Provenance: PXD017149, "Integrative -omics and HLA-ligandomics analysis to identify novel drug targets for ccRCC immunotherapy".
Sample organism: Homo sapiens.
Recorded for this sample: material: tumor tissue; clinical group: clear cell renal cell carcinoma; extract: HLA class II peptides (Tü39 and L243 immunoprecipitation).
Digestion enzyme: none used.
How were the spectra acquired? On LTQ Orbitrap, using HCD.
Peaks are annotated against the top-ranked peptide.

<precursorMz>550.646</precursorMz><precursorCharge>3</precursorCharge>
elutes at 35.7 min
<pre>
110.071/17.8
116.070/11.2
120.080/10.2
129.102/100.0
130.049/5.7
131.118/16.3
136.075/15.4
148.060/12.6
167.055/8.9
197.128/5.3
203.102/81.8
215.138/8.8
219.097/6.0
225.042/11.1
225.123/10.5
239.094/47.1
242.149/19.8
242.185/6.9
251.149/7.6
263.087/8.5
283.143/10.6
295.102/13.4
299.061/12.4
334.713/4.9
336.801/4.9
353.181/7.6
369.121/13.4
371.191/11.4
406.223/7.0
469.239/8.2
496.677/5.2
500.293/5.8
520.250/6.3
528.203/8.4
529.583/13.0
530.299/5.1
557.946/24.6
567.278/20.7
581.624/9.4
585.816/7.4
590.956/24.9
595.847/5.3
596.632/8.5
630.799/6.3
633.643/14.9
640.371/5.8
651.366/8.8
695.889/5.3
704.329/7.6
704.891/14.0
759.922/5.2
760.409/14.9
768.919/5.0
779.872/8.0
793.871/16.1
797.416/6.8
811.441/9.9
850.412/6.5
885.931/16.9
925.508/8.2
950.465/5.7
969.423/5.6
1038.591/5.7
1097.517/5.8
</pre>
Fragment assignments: 148.060 y1 +E; 219.097 y2 +A; 469.239 y4 +HI; 797.416 y7 +EAK; 925.508 y8 +K; 1038.591 y9 +L; 640.371 y11^2 +IQ; 704.891 y12^2 +E; 768.919 y13^2 +Q; 242.149 b2 +LQ; 371.191 b3 +E; 130.049 y1-18; 695.889 y12-18^2; 759.922 y13-18^2; 760.409 y13-17^2; 225.123 b2-17; 353.181 b3-18; 651.366 b11-17^2; 110.071 imm(H)
Peptide call: LQEIQLKEAKHIAE
Reliability: favoured, 70%
Not ruled out: IQEIQLKEAKHIAE [outside chance, 30%]
Leucine and isoleucine cannot be told apart here.